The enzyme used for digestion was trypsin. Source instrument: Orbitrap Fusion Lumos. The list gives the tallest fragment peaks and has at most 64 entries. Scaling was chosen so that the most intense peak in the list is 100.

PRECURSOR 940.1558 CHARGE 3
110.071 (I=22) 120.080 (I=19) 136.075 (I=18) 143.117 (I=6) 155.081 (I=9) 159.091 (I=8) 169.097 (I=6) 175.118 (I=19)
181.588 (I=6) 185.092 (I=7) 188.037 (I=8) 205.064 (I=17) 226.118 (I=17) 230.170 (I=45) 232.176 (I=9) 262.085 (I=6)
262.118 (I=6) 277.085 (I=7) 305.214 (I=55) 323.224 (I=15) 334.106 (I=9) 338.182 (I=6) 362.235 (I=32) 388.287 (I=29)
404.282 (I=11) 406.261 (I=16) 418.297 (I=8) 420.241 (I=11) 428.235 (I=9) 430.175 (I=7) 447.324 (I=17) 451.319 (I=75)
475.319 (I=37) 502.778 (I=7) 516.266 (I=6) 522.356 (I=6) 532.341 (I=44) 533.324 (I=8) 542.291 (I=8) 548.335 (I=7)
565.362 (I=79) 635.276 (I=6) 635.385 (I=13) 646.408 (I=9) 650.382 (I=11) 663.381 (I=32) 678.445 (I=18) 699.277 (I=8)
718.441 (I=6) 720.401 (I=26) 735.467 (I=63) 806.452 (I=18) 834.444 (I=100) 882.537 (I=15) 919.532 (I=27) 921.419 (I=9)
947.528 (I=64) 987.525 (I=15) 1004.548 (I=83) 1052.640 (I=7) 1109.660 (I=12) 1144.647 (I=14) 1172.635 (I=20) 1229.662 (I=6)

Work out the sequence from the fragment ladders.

Precursor (3+) at m/z 940.1558: neutral mass 2817.446 Da.

y series, read from the C-terminus, starting from water plus a proton (19.018):
y1 451.319: +432.301 = K(+304.21)
y2 565.362: +114.043 = N
y3 678.445: +113.083 = L/I
y4 735.467: +57.022 = G
y5 882.537: +147.070 = F
y7 1052.640: +170.103 = a gap that may be A + V, or G + L/I (this step gives no order)
y8 1109.660: +57.020 = G
What is left from the last y ion to MH+: 1708.79 = a gap that this step does not resolve

b ladder from the N-terminus, baseline proton = 1.007:
b1 362.235: +361.228 = G with the terminal +304.21
b2 475.319: +113.084 = L/I
b3 532.341: +57.022 = G
b4 663.381: +131.040 = M
b5 720.401: +57.020 = G
b6 834.444: +114.043 = N
b7 947.528: +113.084 = L/I
b8 1004.548: +57.020 = G
b10 1172.635: +168.087 = a gap that may be A + P (this step gives no order)
b11 1229.662: +57.027 = G

b 1229.662 plus y 1109.660 differs from the neutral mass plus two protons by 480.14 = a gap that this step does not resolve

Partial sequence: [TMTpro]-GLGMGNLG<gap 168.087>G<gap 480.14>G<gap 170.103>FGLNK[TMTpro]. L = Leu or Ile.

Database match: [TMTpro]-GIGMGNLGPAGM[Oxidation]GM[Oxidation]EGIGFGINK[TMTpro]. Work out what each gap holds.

PA weighs 168.090, for the gap of 168.087.
M[Oxidation]GM[Oxidation]E weighs 480.135, for the gap of 480.14.
IG weighs 170.106, for the gap of 170.103.
The peptide's calculated mass is 2817.447 Da.

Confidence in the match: near certain
Identified fragments:
| m/z | ion |
|---|---|
| 451.32 | y1 |
| 565.36 | y2 |
| 678.45 | y3 |
| 735.47 | y4 |
| 882.54 | y5 |
| 1052.64 | y7 |
| 1109.66 | y8 |
| 362.24 | b1 |
| 475.32 | b2 |
| 532.34 | b3 |
| 663.38 | b4 |
| 720.40 | b5 |
| 834.44 | b6 |
| 947.53 | b7 |
| 1004.55 | b8 |
| 1172.64 | b10 |
| 1229.66 | b11 |
| 548.34 | y2-NH3 |
| 718.44 | y4-NH3 |
| 987.53 | b8-NH3 |
| 447.32 | a2 |
| 635.39 | a4 |
| 806.45 | a6 |
| 919.53 | a7 |
| 1144.65 | a10 |
| 155.08 | int GP |
| 169.10 | int PA |
| 205.06 | int GM[Oxidation] |
| 226.12 | int GPA |
| 262.09 | int GM[Oxidation]G |
| 262.12 | int GFG |
| 277.09 | int M[Oxidation]E |
| 334.11 | int GM[Oxidation]E |
| 430.18 | int PAGM[Oxidation]G |
| 120.08 | Imm-F |
| 305.21 | intact tag |